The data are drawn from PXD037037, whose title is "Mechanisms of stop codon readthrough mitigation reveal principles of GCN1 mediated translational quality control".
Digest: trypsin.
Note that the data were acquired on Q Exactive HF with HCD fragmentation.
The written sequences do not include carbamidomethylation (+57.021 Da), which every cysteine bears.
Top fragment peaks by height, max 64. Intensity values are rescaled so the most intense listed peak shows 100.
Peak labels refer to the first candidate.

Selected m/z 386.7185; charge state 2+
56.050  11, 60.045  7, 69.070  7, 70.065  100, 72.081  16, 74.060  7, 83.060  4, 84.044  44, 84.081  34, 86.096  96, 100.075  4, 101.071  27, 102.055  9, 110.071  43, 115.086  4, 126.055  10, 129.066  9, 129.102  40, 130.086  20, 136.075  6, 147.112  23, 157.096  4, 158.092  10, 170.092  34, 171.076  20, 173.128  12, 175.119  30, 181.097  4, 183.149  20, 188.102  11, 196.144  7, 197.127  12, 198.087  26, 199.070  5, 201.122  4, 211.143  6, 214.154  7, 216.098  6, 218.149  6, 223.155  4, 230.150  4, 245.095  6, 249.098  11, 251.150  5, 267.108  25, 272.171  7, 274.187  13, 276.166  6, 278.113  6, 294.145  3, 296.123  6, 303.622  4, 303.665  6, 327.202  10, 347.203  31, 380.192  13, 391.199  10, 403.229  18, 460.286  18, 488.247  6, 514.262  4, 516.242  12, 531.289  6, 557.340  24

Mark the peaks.
175.119 y1
276.166 y2
347.203 y3
460.286 y4
557.340 y5
216.098 b2
158.092 y1-17
198.087 b2-18
199.070 b2-17
296.123 b3-17
101.071 a1
188.102 a2
60.045 Imm-S
70.065 Imm-P
74.060 Imm-T
84.044 Imm-Q-17
86.096 Imm-L/I

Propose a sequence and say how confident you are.
QSPLATR (prob. 0.99)